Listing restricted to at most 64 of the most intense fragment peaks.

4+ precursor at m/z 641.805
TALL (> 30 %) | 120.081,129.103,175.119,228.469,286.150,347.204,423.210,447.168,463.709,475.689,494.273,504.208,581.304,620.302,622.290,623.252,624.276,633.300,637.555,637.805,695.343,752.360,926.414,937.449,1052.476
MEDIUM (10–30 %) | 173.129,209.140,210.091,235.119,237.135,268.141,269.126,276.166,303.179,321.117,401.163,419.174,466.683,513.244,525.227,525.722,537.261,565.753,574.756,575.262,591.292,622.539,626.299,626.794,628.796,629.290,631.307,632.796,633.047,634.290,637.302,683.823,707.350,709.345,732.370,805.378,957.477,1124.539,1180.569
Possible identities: not identified

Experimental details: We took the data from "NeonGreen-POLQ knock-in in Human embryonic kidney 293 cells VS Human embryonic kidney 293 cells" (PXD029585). Sample species: Homo sapiens. Conditions of this sample: strain: HEK-293T; material: nuclear extract; extract: mNeonGreen-Trap immunoprecipitation. Digestion protease: trypsin. Fragmentation: HCD; instrument: Orbitrap Exploris 480.